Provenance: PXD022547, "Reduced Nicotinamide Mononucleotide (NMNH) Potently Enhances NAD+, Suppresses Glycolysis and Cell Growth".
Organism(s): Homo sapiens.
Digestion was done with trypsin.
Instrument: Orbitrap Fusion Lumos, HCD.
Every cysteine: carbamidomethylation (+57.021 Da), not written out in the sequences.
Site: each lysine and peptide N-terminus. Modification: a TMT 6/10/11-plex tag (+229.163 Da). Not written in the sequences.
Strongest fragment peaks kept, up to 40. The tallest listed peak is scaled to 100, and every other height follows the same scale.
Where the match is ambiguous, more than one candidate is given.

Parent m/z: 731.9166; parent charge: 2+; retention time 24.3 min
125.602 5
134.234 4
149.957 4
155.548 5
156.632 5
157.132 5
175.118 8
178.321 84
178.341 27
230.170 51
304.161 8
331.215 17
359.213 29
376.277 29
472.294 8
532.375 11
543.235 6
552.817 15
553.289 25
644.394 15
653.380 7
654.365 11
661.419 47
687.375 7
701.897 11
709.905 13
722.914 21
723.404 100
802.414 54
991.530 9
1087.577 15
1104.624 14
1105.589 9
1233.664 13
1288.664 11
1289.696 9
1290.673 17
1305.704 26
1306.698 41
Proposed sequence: ELTNDERK (high, 99%)
Share of listed intensity explained: 56%; Bond coverage: 6 of 7; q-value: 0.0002; Source protein: NF-kappa-B-repressing factor (NKRF, O15226); Organism: Homo sapiens; Order taken from the database: T3-N4
Explained peaks: 723.404 [parent-NH3^2+]; 802.414 [b(5)]; 230.170 [cleaved tag]; 661.419 [y(3)]; 376.277 [y(1)]; 359.213 [b(1)]; 722.914 [parent-H2O^2+]; 331.215 [a(1)]; 1087.577 [b(7)]; 552.817 [y(7)^2+]; 644.394 [y(3)-NH3]; 1104.624 [y(7)]; 532.375 [y(2)]; 991.530 [y(6)]; 472.294 [b(2)]; 687.375 [b(4)]